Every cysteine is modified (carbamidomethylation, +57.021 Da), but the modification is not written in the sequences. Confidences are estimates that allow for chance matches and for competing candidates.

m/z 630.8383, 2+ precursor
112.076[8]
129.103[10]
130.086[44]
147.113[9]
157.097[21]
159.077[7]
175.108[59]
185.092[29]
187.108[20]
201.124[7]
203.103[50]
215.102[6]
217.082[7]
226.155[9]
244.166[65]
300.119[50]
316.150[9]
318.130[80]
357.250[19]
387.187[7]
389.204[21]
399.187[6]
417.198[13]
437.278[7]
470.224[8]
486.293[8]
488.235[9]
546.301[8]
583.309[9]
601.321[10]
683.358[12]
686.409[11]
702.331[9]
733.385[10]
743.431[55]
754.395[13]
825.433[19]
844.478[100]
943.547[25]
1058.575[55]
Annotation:
129.103  y1-18
130.086  y1-17
147.113  y1
159.077  int. TG
175.108  a2
185.092  b2-18
187.108  int. DV-28
201.124  int. VT
203.103  b2
215.102  int. DV
217.082  int. TD
226.155  y2-18
244.166  y2
300.119  b3-18
316.150  int. TDV
318.130  b3
357.250  y3
387.187  int. GSIE
389.204  a4
399.187  b4-18
417.198  b4
486.293  y4
686.409  y6
743.431  y7
844.478  y8
943.547  y9
1058.575  y10
Matches: {"TTDVTGSIELPK": "99%"}
Formula: C54H93N13O21
Theoretical neutral mass: 1259.6609 Da
Matched intensity: 84%
Bonds covered: 9 of 11
Residues the ladder does not order: S7-I8

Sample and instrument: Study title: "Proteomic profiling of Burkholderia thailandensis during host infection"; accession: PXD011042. Species in the dataset: Homo sapiens and Burkholderia thailandensis. The study applies BONCAT labelling (azidonorleucine incorporated through an engineered methionyl-tRNA synthetase, then biotin click chemistry and streptavidin enrichment) to Burkholderia thailandensis. It profiles the bacterial proteome during infection of A549 human lung epithelial cells and compares it with bacterial monoculture in LB. Input lysates and enriched eluates were analysed, with three biological replicates per condition for the quantitative comparison. Experimental condition: extract: total lysate (input); fraction: gel band 10. Proteolytic enzyme: trypsin. Instrument: Q Exactive.